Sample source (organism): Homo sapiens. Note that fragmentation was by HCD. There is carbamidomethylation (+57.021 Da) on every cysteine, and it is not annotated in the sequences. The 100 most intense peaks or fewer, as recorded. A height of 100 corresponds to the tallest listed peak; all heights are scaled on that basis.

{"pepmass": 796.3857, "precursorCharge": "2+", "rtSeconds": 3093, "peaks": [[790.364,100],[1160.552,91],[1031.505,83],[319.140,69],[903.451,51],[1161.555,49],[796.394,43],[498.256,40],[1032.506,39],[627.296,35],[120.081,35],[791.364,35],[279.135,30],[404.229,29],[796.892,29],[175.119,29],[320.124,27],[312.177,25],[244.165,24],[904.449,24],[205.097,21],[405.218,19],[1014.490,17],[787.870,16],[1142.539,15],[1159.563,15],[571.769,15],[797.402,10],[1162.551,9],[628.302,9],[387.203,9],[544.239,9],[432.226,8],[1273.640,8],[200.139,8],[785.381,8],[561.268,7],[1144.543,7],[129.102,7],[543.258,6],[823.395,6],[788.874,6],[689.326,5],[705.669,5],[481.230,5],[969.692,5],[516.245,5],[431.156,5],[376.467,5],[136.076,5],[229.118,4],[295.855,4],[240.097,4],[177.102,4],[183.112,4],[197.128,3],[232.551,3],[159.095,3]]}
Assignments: 175.119 [y1], 312.177 [y2], 498.256 [y3], 627.296 [y4], 790.364 [y5], 903.451 [y6], 1031.505 [y7], 1160.552 [y8], 1273.640 [y9], 205.097 [b2], 319.140 [b3], 432.226 [b4], 561.268 [b5], 689.326 [b6], 481.230 [y3-NH3], 1014.490 [y7-NH3], 1142.539 [y8-H2O], 571.769 [y8-H2O(2+)], 543.258 [b5-H2O], 544.239 [b5-NH3], 785.381 [b7-NH3], 177.102 [a2], 404.229 [a4], 787.870 [parent-NH3(2+)], 120.081 [immonium F], 136.076 [immonium Y], 159.095 [immonium W], 628.302 [y4 M+1], 791.364 [y5 M+1], 904.449 [y6 M+1], 1032.506 [y7 M+1], 1161.555 [y8 M+1], 1162.551 [y8 M+2]
Possible identities:
1) FGNIQ(deam)QIYEWHR, 99%
Cleavages seen: 10 of 11
Protein match: Rho guanine nucleotide exchange factor 25 (ARHGEF25, Q86VW2)
Protein positions: 207-218
Taxon: Homo sapiens
Measured neutral mass: 1590.757 Da